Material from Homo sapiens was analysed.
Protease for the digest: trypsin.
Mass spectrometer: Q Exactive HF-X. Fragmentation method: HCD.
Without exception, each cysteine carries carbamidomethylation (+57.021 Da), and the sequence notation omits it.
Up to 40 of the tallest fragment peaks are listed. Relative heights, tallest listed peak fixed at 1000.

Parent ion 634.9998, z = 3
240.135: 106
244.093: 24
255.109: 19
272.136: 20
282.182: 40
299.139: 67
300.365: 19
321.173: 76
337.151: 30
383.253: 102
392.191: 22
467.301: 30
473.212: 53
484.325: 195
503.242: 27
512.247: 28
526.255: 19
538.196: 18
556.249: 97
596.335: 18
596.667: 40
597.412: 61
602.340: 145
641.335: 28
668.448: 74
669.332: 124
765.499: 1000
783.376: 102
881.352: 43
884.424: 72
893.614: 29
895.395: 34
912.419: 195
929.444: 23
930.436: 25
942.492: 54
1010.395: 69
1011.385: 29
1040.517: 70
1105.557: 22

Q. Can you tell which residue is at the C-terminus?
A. Arginine [R].

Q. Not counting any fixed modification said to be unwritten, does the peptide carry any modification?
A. Yes, the peptide has phosphorylation on T5.

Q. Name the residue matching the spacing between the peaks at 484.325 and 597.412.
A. The two peaks differ by 113.087; this matches leucine or isoleucine (L/I), residue mass 113.084.

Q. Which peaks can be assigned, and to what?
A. y(4) at 484.325, y(5) +L at 597.412, y(6) +A at 668.448, y(7) +P at 765.499, y(7)^2+ at 383.253, b(2) +DR at 272.136, b(4) +SN at 473.212, b(7) +T(ph)LN at 881.352, b(8) +E at 1010.395, y(4)-NH3 at 467.301, b(2)-NH3 at 255.109, b(5)-H3PO4 at 556.249, b(6)-H3PO4 at 669.332, b(7)-H3PO4 at 783.376, b(7)-H3PO4^2+ at 392.191, b(8)-H3PO4 at 912.419, b(9)-H3PO4 at 1040.517, p-H3PO4^3+ at 602.340, NE internal at 244.093, PAL internal at 282.182

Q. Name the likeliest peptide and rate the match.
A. DRSNT(ph)LNEKPALPVIR (prob. 85%) or DRS(ph)NTLNEKPALPVIR (prob. 15%)

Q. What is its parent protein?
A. Synergin gamma (SYNRG, Q9UMZ2), residues 1096 to 1111.

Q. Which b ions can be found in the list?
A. b2, b4, b7 and b8.

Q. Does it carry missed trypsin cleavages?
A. 1 in total, after R2.